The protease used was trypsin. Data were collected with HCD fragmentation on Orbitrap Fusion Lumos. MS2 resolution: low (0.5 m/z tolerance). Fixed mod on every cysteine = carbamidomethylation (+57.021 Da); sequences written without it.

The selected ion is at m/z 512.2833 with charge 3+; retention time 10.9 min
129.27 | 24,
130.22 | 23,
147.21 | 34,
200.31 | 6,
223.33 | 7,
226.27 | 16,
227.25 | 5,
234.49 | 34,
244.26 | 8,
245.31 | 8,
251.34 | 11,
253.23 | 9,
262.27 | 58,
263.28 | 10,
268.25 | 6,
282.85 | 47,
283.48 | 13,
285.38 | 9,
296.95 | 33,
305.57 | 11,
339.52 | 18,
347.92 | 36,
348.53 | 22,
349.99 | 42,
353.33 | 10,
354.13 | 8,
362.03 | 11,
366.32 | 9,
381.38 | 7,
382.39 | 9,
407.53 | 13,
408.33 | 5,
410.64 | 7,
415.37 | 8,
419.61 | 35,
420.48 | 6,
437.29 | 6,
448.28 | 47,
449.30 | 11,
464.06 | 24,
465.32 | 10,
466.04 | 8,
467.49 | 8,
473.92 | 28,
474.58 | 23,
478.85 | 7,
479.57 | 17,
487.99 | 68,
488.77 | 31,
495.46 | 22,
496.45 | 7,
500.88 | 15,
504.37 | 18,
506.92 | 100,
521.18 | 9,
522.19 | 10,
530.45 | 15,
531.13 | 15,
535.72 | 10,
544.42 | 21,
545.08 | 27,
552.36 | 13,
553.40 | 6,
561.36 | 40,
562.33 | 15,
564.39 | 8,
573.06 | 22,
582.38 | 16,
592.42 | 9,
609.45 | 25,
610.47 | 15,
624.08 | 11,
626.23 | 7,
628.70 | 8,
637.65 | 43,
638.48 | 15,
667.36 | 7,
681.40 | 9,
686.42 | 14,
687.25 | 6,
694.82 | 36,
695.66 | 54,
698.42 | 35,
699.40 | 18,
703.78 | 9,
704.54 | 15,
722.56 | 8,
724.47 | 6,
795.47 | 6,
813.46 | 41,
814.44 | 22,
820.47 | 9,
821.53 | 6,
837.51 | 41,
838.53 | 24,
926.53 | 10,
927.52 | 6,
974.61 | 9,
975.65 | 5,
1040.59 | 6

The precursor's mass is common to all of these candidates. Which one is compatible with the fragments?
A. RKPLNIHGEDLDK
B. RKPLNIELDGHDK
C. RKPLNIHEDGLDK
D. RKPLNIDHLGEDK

Result: D, RKPLNIDHLGEDK. Counting the matched b and y ions gives 19 for A, 19 for B, 19 for C and 28 for D.

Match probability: 99%
Explained peaks: 147.21 y1; 262.27 y2; 268.25 b2-17; 285.38 b2; 347.92 y9^3; 349.99 y6^2; 362.03 b6^2; 407.53 y7^2; 419.61 b7^2; 448.28 y4; 449.30 y4+i; 467.49 a4; 478.85 b8-18^2; 487.99 b8^2; 495.46 b4; 496.45 b4+i; 544.42 b9^2 or y5-17; 561.36 y5; 562.33 y5+i; 573.06 b10^2; 592.42 b5-17; 609.45 b5; 637.65 b11^2; 694.82 b12^2; 698.42 y6; 699.40 y6+i; 704.54 b6-18; 722.56 b6; 795.47 y7-18; 813.46 y7; 814.44 y7+i; 837.51 b7; 838.53 b7+i; 926.53 y8; 927.52 y8+i; 974.61 b8; 975.65 b8+i; 1040.59 y9